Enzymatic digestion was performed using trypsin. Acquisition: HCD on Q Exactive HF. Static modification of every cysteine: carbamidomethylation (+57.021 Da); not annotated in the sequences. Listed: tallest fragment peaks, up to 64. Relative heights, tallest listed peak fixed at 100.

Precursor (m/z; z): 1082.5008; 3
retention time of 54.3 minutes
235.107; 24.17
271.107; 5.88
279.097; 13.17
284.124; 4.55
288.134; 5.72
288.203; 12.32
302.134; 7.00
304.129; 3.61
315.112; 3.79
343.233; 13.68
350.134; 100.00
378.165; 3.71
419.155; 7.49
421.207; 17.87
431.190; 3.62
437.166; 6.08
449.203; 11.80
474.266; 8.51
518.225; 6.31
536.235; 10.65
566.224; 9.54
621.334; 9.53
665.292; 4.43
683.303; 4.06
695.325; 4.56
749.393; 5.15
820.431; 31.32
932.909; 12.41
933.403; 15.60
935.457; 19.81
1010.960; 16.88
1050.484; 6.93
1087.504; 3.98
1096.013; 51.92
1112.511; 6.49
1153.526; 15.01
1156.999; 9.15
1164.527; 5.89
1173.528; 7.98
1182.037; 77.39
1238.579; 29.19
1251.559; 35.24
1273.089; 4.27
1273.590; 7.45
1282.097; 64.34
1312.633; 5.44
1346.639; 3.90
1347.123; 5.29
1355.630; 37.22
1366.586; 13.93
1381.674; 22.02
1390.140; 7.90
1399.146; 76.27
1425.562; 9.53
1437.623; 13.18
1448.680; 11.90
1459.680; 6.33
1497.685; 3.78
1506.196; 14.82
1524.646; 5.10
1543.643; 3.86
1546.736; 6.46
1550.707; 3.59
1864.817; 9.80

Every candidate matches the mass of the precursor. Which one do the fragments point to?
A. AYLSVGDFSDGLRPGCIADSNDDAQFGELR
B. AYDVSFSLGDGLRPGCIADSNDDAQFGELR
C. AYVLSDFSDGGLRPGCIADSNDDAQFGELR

B
In terms of matched b and y ions, the counts are 21 for A, 30 for B and 21 for C.

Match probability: 99%
Matched peaks: 235.107 -> b2, 279.097 -> int(YD), 284.124 -> int(DVS-H2O), 288.203 -> y2, 302.134 -> int(DVS), 315.112 -> int(PGC), 350.134 -> b3, 378.165 -> int(YDV), 421.207 -> a4, 431.190 -> b4-H2O, 449.203 -> b4, 474.266 -> y4, 518.225 -> b5-H2O, 536.235 -> b5, 621.334 -> y5, 665.292 -> b6-H2O, 683.303 -> b6, 749.393 -> y6, 820.431 -> y7, 932.909 -> y17²⁺, 933.403 -> y17²⁺+i, 935.457 -> y8, 1010.960 -> y18²⁺, 1050.484 -> y9, 1087.504 -> y20-NH3²⁺, 1096.013 -> y20²⁺, 1153.526 -> y21²⁺, 1164.527 -> y10, 1173.528 -> y22-NH3²⁺, 1182.037 -> y22²⁺, 1238.579 -> y23²⁺, 1251.559 -> y11, 1273.089 -> y24-H2O²⁺, 1273.590 -> y24-NH3²⁺, 1282.097 -> y24²⁺, 1347.123 -> y25-NH3²⁺, 1355.630 -> y25²⁺, 1366.586 -> y12, 1381.674 -> b13, 1390.140 -> y26-H2O²⁺, 1399.146 -> y26²⁺, 1437.623 -> y13, 1448.680 -> y27²⁺, 1497.685 -> y28-NH3²⁺, 1506.196 -> y28²⁺, 1550.707 -> y14, 1864.817 -> y17